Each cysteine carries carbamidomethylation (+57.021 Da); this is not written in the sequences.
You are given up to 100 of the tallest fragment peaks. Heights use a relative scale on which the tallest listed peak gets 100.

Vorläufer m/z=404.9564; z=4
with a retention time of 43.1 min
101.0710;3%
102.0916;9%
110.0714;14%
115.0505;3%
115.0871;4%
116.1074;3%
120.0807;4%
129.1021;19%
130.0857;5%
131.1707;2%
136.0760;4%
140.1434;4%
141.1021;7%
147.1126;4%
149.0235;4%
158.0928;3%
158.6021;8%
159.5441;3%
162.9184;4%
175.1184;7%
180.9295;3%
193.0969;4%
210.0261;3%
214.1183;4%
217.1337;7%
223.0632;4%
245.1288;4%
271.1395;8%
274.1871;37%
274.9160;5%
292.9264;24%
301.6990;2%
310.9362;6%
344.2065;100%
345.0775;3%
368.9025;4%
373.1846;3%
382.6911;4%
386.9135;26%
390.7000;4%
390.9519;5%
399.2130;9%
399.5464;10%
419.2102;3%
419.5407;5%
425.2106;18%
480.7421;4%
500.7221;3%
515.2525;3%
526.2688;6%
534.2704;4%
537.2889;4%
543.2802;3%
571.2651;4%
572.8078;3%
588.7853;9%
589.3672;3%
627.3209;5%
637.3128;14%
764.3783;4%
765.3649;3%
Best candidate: TK[GG]PFQHHTHDVR
Confidence: 99%
Mods: a diglycine remnant of ubiquitin on K2
Formula: C70H105N25O20
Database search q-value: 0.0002
From protein: U3 small nucleolar RNA-associated protein 4 homolog (UTP4, Q969X6)
Organism: Homo sapiens
Precursor neutral mass: 1615.796 Da
Identified fragments:
immonium Q: 101.0710
immonium H: 110.0714
immonium F: 120.0807
y1-NH3: 158.0928
y1: 175.1184
y2: 274.1871
internal-PFQ: 373.1846
y6++: 382.6911
y10+++: 425.2106
y8++: 515.2525
y4: 526.2688
y9++: 588.7853
y5: 627.3209
y10++: 637.3128
y6: 764.3783

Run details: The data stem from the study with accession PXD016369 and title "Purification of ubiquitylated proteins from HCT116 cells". Source organism: Homo sapiens. Experimental condition: strain: HCT116; material: cells; health: colon carcinoma; treatment: untreated; dose: 0 M; time: 0 min; extract: di-Gly peptide enrichment of TUBE-captured ubiquitylated proteins. Digestion protease: trypsin. For these measurements the instrument was Q Exactive.